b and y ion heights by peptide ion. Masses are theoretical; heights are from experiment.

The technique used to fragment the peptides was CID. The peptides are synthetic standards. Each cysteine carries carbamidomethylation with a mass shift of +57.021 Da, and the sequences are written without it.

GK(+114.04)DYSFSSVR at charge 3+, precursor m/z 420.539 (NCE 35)
175.119 = 3 "y1+"
224.629 = 16 "y4++"
274.187 = 9 "y2+"
289.632 = 13 "b4++"
298.164 = 33 "y5++"
300.167 = 4 "b2+"
333.148 = 29 "b5++"
341.680 = 5 "y6++"
361.219 = 31 "y3+"
406.682 = 39 "b6++"
415.194 = 1 "b3+"
448.251 = 100 "y4+"
450.198 = 31 "b7++"
480.725 = 4 "y8++"
493.714 = 3 "b8++"
578.257 = 10 "b4+"
595.320 = 18 "y5+"
665.289 = 27 "b5+"
682.352 = 3 "y6+"
812.357 = 8 "b6+"

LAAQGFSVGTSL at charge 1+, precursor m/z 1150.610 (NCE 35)
384.224 = 5 "b4+"
441.246 = 5 "b5+"
476.271 = 8 "y5+"
563.304 = 16 "y6+"
588.314 = 34 "b6+"
675.346 = 23 "b7+"
710.372 = 23 "y7+"
767.393 = 39 "y8+"
774.414 = 100 "b8+"
831.436 = 28 "b9+"
895.452 = 42 "y9+"
932.484 = 66 "b10+"
966.489 = 70 "y10+"
1019.516 = 98 "b11+"
1037.526 = 20 "y11+"

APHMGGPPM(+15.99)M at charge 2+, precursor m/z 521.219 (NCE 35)
297.094 = 8 "y2+"
306.156 = 5 "b3+"
324.650 = 2 "b7++"
373.176 = 9 "b8++"
394.146 = 15 "y3+"
437.197 = 16 "b4+"
446.694 = 100 "b9++"
485.701 = 5 "y9++"
491.199 = 20 "y4+"
494.218 = 7 "b5+"
548.221 = 6 "y5+"
551.240 = 14 "b6+"
605.242 = 12 "y6+"
648.292 = 13 "b7+"
736.283 = 5 "y7+"
745.345 = 10 "b8+"
873.342 = 1 "y8+"
892.380 = 10 "b9+"

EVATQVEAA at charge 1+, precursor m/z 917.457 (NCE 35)
401.203 = 2 "b4+"
517.262 = 4 "y5+"
529.262 = 9 "b5+"
628.330 = 35 "b6+"
757.373 = 45 "b7+"
828.410 = 100 "b8+"

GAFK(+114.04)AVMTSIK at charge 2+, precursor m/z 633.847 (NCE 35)
260.197 = 3 "y2+"
276.134 = 3 "b3+"
347.229 = 10 "y3+"
448.277 = 27 "y4+"
496.284 = 25 "y8++"
518.272 = 27 "b4+"
560.795 = 7 "b10++"
569.818 = 100 "y9++"
579.317 = 34 "y5+"
589.309 = 16 "b5+"
605.337 = 11 "y10++"
678.385 = 30 "y6+"
688.378 = 22 "b6+"
749.423 = 64 "y7+"
819.418 = 19 "b7+"
920.466 = 10 "b8+"
991.560 = 10 "y8+"
1007.498 = 3 "b9+"
1120.582 = 8 "b10+"
1138.629 = 2 "y9+"